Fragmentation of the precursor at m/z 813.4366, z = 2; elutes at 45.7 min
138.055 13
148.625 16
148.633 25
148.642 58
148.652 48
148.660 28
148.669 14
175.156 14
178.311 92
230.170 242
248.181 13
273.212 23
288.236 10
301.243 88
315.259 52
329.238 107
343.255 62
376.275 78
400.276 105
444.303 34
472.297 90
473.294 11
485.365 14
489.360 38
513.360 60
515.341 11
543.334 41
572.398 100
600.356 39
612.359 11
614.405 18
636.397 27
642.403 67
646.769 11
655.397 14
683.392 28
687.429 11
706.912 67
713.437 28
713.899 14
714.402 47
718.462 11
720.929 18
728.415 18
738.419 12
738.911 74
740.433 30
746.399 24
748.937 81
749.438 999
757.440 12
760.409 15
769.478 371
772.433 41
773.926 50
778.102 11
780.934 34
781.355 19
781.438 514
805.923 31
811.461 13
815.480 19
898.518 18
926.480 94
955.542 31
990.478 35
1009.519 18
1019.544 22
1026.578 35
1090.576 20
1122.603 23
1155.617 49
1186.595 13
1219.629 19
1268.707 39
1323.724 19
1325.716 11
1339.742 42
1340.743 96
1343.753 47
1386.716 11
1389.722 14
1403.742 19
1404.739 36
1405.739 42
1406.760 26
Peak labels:
m/z 781.438: parent-CH4SO++
m/z 230.170: cleaved tag
m/z 572.398: y3-CH4SO+
m/z 926.480: b7-CH4SO+
m/z 472.297: b2+
m/z 376.275: y1+
m/z 343.255: b1+
m/z 315.259: a1+
m/z 543.334: b3+
m/z 600.356: b4+
m/z 489.360: y2+
m/z 990.478: b7+
m/z 444.303: a2+
m/z 683.392: b5-CH4SO+
m/z 636.397: y3+
m/z 1019.544: y7-CH4SO+
m/z 1090.576: y8-CH4SO+
m/z 815.480: y5-CH4SO+
m/z 1186.595: b9-CH4SO+
m/z 515.341: a3+
m/z 687.429: y4-CH4SO+
Putative IDs:
* (tmt)-LEAGM(ox)QDM(ox)LK(tmt) (fairly high)
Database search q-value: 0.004 | Residues whose order the peaks leave open: M5-D7

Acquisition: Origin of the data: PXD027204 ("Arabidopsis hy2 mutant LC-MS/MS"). Sample from Arabidopsis thaliana. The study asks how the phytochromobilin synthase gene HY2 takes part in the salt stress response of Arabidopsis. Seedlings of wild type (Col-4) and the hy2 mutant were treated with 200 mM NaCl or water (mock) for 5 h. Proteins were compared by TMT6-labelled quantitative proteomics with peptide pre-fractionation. Sample details: strain: Col-4; material: seedlings; genotype: wild type; medium: half-strength Murashige and Skoog, 1% sucrose, agar; fraction: 5. Protease: trypsin. For these measurements the instrument was Orbitrap Fusion Lumos and fragmentation was done by HCD.